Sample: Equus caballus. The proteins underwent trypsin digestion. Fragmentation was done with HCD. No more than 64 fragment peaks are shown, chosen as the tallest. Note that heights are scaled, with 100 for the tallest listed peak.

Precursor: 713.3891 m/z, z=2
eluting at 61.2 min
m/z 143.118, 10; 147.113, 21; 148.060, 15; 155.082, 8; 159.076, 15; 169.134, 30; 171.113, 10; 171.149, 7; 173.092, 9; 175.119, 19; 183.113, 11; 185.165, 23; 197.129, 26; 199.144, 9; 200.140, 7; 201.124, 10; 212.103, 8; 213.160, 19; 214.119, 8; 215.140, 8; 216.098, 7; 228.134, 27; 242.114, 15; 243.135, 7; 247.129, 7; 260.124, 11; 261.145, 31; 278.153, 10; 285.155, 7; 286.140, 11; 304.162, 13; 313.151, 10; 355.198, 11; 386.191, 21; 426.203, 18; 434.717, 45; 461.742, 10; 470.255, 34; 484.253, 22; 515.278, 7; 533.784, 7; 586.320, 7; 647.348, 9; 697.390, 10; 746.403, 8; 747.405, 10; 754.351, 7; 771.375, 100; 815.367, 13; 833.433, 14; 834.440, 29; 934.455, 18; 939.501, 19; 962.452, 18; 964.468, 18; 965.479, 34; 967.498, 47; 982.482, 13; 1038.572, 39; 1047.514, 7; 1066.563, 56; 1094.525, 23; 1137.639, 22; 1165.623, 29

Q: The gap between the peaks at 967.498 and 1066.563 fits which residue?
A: Observed 99.065, residue mass 99.068, matched to valine (V).

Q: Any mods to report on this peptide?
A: Nope.

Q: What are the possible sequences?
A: SAIRDNNPVVVLE
Confidence: near certain

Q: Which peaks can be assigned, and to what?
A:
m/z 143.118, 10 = none; 147.113, 21 = none; 148.060, 15 = y1; 155.082, 8 = none; 159.076, 15 = b2; 169.134, 30 = none; 171.113, 10 = none; 171.149, 7 = none; 173.092, 9 = none; 175.119, 19 = none; 183.113, 11 = none; 185.165, 23 = none; 197.129, 26 = none; 199.144, 9 = none; 200.140, 7 = none; 201.124, 10 = none; 212.103, 8 = none; 213.160, 19 = none; 214.119, 8 = none; 215.140, 8 = none; 216.098, 7 = none; 228.134, 27 = none; 242.114, 15 = none; 243.135, 7 = y2-H2O; 247.129, 7 = none; 260.124, 11 = none; 261.145, 31 = y2; 278.153, 10 = none; 285.155, 7 = none; 286.140, 11 = none; 304.162, 13 = none; 313.151, 10 = none; 355.198, 11 = none; 386.191, 21 = b7 2+; 426.203, 18 = b8-NH3 2+; 434.717, 45 = b8 2+; 461.742, 10 = none; 470.255, 34 = none; 484.253, 22 = b9 2+; 515.278, 7 = none; 533.784, 7 = b10 2+; 586.320, 7 = none; 647.348, 9 = none; 697.390, 10 = none; 746.403, 8 = none; 747.405, 10 = none; 754.351, 7 = b7-NH3; 771.375, 100 = b7; 815.367, 13 = none; 833.433, 14 = none; 834.440, 29 = none; 934.455, 18 = none; 939.501, 19 = a9; 962.452, 18 = none; 964.468, 18 = none; 965.479, 34 = none; 967.498, 47 = b9; 982.482, 13 = none; 1038.572, 39 = a10; 1047.514, 7 = none; 1066.563, 56 = b10; 1094.525, 23 = none; 1137.639, 22 = a11; 1165.623, 29 = b11

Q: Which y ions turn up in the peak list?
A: y1 and y2.

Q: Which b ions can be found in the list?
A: b2, b7, b8, b9, b10 and b11.

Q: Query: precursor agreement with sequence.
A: Using the theoretical m/z of 713.3884, one obtains an error of +0.9 ppm.